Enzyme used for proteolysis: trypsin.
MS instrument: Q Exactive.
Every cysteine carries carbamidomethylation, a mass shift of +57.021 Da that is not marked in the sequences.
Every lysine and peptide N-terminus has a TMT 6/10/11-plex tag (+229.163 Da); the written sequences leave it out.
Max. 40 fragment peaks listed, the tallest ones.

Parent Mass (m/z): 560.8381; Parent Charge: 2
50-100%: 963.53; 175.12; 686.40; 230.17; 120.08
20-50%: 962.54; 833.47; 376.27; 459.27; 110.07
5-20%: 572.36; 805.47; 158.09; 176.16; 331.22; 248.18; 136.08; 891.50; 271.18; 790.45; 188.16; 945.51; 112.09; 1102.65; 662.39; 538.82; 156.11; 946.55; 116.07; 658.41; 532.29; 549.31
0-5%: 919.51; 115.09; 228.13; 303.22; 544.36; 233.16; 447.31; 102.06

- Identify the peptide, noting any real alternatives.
  TQLNFLR
Reliability: secure
Runners-up: none close

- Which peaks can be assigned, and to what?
  112.09 = imm. R-NH3, 120.08 = imm. F, 158.09 = y1-NH3, 175.12 = y1, 228.13 = LN internal, 230.17 = tag ion, 271.18 = y2-NH3, 303.22 = a1, 331.22 = b1, 459.27 = b2, 532.29 = y4-NH3, 544.36 = a3, 549.31 = y4, 572.36 = b3, 658.41 = a4, 662.39 = y5, 686.40 = b4, 790.45 = y6, 805.47 = a5, 833.47 = b5, 946.55 = b6

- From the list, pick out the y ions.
  y1, y4, y5 and y6.

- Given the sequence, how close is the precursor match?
  Theory gives m/z 560.8374; the error is then +1.2 ppm.

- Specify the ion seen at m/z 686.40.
  m/z 686.40 is b4: the first 4 residues (TQLN), charge 1+.